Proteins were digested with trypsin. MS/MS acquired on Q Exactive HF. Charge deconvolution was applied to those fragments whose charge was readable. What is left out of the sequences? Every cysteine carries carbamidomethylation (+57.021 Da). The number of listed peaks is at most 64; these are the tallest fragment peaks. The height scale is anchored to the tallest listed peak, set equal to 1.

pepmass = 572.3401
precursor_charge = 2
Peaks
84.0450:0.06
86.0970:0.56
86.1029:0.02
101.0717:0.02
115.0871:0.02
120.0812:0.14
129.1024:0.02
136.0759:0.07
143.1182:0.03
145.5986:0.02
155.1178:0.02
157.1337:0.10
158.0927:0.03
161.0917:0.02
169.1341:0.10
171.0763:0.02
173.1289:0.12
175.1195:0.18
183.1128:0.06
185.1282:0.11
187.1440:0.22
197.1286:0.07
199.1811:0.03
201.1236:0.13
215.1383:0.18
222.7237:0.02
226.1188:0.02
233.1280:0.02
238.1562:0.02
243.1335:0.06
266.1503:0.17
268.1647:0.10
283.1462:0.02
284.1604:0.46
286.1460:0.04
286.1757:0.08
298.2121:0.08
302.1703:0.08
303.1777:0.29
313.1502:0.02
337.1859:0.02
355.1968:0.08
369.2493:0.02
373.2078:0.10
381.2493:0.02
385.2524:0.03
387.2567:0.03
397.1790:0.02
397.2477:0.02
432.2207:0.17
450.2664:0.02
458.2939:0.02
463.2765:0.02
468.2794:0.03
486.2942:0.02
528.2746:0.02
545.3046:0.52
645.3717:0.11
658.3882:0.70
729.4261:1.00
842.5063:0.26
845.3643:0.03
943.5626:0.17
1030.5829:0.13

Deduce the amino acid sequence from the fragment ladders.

The precursor appears at m/z 572.3401 with charge 2+; its neutral mass is 1142.666 Da.

y ions, from the C-terminus, starting at water plus a proton (19.018):
y1 175.1195: +156.1017 = R
y2 303.1777: +128.0582 = Q
y3 432.2207: +129.0430 = E
y4 545.3046: +113.0839 = L/I
y5 658.3882: +113.0836 = L/I
y6 729.4261: +71.0379 = A
y7 842.5063: +113.0802 = L/I
y8 943.5626: +101.0563 = T
y9 1030.5829: +87.0203 = S
What remains between the final y ion and the whole peptide (MH+)? 113.09 = L/I

b-ion ladder, read starting at the N-terminus, from a single proton (1.007):
b2 201.1236: +200.1163 = tentatively L/I + S, or T + V, order unknown
b3 302.1703: +101.0467 = T
b5 486.2942: +184.1239 = tentatively A + L/I, order unknown

The matched peptide reads LSTLAILEQR and has a calculated mass of 1142.666 Da. Note that the steps do not separate L from I.

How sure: 99%
Explained peaks: [(84.0450, "imm(E-H2O)"), (86.0970, "imm(L/I)"), (101.0717, "imm(Q)"), (157.1337, "internal LA-CO"), (158.0927, "y1-NH3"), (173.1289, "a2"), (175.1195, "y1"), (183.1128, "b2-H2O"), (185.1282, "internal LA"), (187.1440, "internal TL-CO"), (197.1286, "internal TL-H2O"), (201.1236, "b2"), (215.1383, "internal TL"), (243.1335, "internal LE"), (268.1647, "internal TLA-H2O"), (284.1604, "b3-H2O"), (286.1757, "internal TLA"), (298.2121, "internal LAI"), (302.1703, "b3"), (303.1777, "y2"), (373.2078, "internal STLA"), (397.2477, "b4-H2O"), (432.2207, "y3"), (463.2765, "y8-H2O++"), (468.2794, "b5-H2O"), (486.2942, "b5"), (528.2746, "y4-NH3"), (545.3046, "y4"), (658.3882, "y5"), (729.4261, "y6"), (842.5063, "y7"), (943.5626, "y8"), (1030.5829, "y9")]